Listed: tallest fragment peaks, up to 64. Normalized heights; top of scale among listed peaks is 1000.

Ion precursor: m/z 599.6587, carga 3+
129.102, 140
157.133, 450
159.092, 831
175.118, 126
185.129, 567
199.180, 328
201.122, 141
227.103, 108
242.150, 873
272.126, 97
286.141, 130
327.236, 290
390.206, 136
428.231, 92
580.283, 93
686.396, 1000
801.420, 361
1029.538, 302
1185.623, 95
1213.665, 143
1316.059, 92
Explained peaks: 175.118 y1 +R, 390.206 y4 +GTG, 686.396 y7 +PAK, 801.420 y8 +D, 1029.538 y10 +DI, 1185.623 y12 +GV, 185.129 b2 +IA, 242.150 b3 +G, 157.133 a2, 272.126 internal-GVD, 428.231 internal-AGLW, 159.092 immonium W
Assignment: IAGLWAGVDIDPAKGTGR - 0.90
Precursor error: -2.1 ppm
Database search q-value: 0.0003
Order not shown by the fragments: I1-A2, L4-A6, G7-V8, D9-I10, P12-K14, G15-G17

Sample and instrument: Taxon: Microbacterium sp. Digested with trypsin. The instrument used was Q Exactive HF.